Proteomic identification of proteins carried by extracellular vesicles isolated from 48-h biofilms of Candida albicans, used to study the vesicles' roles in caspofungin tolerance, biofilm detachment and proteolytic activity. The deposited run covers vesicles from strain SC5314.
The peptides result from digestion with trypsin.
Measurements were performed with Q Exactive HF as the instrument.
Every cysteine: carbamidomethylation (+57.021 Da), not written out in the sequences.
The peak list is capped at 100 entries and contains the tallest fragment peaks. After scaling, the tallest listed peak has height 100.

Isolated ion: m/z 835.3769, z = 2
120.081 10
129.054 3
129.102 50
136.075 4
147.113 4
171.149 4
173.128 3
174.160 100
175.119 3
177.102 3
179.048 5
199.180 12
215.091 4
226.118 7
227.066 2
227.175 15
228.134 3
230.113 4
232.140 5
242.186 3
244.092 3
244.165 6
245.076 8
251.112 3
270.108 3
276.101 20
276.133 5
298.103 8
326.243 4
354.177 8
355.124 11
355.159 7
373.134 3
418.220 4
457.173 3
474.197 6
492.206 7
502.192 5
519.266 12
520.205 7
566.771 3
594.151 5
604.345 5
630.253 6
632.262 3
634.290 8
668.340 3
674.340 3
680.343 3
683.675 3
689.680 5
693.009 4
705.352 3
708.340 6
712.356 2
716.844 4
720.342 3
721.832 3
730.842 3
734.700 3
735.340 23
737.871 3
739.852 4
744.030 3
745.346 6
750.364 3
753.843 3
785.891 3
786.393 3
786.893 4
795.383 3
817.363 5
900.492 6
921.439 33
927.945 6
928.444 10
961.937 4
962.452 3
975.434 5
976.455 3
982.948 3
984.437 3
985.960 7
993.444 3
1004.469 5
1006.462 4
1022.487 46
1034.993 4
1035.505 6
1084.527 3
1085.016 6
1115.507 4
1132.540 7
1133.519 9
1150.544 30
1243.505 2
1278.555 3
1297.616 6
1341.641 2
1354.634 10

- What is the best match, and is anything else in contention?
  1. EDAGFQTSVTDTWGR: 99%

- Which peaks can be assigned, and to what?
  {"y1+": 175.119, "y2+": 232.140, "y3+": 418.220, "y4+": 519.266, "y5+": 634.290, "y6+": 735.340, "y8+": 921.439, "y9+": 1022.487, "y10+": 1150.544, "y11+": 1297.616, "y12+": 1354.634, "b2+": 245.076, "b4+": 373.134, "b5+": 520.205, "y9-H2O+": 1004.469, "y10-H2O+": 1132.540, "y10-NH3+": 1133.519, "y10-H2O++": 566.771, "b2-H2O+": 227.066, "b3-H2O+": 298.103, "b4-H2O+": 355.124, "b5-H2O+": 502.192, "b6-H2O+": 630.253, "a5+": 492.206, "int DAG": 244.092, "int AGF": 276.133, "imm F": 120.081}